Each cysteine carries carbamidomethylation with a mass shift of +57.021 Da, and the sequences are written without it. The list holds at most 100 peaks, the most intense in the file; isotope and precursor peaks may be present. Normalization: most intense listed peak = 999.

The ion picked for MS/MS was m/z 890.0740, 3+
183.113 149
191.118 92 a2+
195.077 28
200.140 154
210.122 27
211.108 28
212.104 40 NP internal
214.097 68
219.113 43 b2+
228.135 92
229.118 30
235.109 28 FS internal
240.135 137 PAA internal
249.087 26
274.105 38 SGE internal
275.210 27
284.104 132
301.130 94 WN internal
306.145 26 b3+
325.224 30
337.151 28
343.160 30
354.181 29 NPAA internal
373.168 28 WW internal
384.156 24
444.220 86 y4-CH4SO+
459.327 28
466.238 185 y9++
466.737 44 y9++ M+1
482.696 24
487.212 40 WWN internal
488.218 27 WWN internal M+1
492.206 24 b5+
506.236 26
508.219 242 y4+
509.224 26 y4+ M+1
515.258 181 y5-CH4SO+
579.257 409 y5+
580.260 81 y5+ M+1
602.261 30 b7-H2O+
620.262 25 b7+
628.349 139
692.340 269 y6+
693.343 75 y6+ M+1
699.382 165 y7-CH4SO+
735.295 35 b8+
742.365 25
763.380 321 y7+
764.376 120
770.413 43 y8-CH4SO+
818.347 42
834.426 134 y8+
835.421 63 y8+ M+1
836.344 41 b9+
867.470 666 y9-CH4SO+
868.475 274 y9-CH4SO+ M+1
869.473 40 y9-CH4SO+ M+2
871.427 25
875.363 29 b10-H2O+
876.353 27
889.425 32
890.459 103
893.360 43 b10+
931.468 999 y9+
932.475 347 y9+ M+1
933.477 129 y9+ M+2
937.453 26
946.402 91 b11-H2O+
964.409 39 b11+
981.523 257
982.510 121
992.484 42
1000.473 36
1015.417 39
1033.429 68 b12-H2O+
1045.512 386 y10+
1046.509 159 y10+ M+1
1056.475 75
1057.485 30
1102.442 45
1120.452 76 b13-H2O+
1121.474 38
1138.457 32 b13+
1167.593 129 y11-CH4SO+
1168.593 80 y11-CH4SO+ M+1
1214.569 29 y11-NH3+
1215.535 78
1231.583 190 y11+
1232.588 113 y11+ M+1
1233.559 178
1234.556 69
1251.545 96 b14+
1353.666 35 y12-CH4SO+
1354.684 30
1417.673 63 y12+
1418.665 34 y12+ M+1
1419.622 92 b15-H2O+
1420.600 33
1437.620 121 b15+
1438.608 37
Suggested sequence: AFSGEGADTGASSLWWNPAAIAGM[Oxidation]ER - 0.99
Explained intensity: 74%
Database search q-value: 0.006
Neutral mass: 2667.200 Da

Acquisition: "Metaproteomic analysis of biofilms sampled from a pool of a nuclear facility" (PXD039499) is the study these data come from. Protease: trypsin. Measured on Q Exactive HF.